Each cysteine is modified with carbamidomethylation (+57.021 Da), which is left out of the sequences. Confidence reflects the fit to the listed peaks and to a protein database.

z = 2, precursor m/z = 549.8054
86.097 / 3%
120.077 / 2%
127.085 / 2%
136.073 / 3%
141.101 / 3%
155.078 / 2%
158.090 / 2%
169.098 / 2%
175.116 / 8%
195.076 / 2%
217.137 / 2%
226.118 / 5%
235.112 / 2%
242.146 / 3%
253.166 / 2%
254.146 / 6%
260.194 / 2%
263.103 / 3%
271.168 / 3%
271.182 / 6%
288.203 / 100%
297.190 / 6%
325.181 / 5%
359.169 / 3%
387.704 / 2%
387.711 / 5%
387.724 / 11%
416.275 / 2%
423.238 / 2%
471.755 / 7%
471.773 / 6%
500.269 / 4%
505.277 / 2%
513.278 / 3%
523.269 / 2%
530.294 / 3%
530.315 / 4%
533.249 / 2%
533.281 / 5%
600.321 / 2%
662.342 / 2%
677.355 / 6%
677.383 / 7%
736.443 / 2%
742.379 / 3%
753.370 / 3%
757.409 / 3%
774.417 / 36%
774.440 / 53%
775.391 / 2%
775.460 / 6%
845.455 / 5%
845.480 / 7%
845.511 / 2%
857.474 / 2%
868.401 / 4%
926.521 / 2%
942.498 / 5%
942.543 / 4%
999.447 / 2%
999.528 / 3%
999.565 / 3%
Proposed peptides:
* VGPAPFNLQR: 99%
Modifications: none; Elemental formula: C50H79N15O13; Theoretical neutral mass: 1097.5982 Da; Error: -1.8 ppm; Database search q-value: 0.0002; Protein match: Sal-like protein 4 (SALL4, Q9UJQ4); Organism: Homo sapiens; Stretches of unproven order: N7-Q9
Interpreted peaks:
| m/z | ion |
|---|---|
| 175.116 | y1 +R |
| 530.315 | y4 +NLQ |
| 677.383 | y5 +F |
| 774.417 | y6 +P |
| 387.711 | y6(2+) |
| 845.455 | y7 +A |
| 423.238 | y7(2+) |
| 942.498 | y8 +P |
| 471.755 | y8(2+) |
| 999.528 | y9 +G |
| 500.269 | y9(2+) |
| 254.146 | b3 +VGP |
| 325.181 | b4 +A |
| 158.090 | y1-17 |
| 513.278 | y4-17 |
| 757.409 | y6-17 |
| 297.190 | a4 |
| 226.118 | internal-GPA |
| 359.169 | internal-PFN |
| 86.097 | imm L/I |
| 120.077 | imm F |

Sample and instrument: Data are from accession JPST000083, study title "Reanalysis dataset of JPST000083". This one is from Homo sapiens. Deep proteome profiling of a human induced pluripotent stem cell line by single-shot LC-MS/MS on a two-meter monolithic silica C18 capillary column without prefractionation. there are no experimental groups. Experimental condition: strain: 414C2 induced pluripotent stem cell line; material: cells. Digestion of the proteins employed trypsin. The instrument used was TripleTOF 5600.